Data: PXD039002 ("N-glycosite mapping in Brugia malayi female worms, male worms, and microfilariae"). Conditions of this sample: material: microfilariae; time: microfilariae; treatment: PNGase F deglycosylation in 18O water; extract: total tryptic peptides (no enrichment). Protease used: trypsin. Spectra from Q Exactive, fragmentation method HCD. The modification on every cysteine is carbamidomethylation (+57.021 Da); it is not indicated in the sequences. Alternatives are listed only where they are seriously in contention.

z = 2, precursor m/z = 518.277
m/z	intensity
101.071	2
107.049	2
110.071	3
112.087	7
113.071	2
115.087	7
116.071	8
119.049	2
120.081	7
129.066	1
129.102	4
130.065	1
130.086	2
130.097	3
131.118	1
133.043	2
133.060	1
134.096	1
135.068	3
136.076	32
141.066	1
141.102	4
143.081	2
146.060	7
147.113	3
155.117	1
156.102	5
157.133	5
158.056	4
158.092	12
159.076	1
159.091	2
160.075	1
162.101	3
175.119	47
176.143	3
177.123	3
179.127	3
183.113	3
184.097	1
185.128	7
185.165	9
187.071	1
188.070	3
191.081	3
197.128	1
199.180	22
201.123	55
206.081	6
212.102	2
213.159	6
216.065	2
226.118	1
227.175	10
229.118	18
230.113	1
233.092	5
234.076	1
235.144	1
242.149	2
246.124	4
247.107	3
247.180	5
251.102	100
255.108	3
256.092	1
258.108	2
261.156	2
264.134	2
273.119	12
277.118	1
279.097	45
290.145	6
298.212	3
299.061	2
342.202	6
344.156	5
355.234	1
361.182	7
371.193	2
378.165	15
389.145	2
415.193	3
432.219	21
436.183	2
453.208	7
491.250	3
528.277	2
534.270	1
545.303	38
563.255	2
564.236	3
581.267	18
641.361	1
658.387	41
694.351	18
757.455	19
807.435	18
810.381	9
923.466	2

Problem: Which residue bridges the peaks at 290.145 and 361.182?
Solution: The match is alanine (A): gap 71.037, residue mass 71.037.

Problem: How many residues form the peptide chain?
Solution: It contains 9 residues.

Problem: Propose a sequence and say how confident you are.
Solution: DYVILAADR (99%)

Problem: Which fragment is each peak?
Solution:
imm(R-17): 112.087
internal-AA-28: 115.087
imm(Y): 136.076
internal-AA: 143.081
internal-LA-28: 157.133
y1-17: 158.092
internal-AD-28: 159.076
y1: 175.119
internal-LA: 185.128
internal-VI-28: 185.165
internal-AD: 187.071
internal-IL-28: 199.180
internal-VI: 213.159
internal-IL: 227.175
a2: 251.102
internal-AAD: 258.108
y2-17: 273.119
b2: 279.097
y2: 290.145
internal-ILA: 298.212
y3-17: 344.156
y3: 361.182
internal-LAAD: 371.193
b3: 378.165
y4-17: 415.193
y4: 432.219
b4: 491.250
y5-17: 528.277
y5: 545.303
y6-17: 641.361
y6: 658.387
y7: 757.455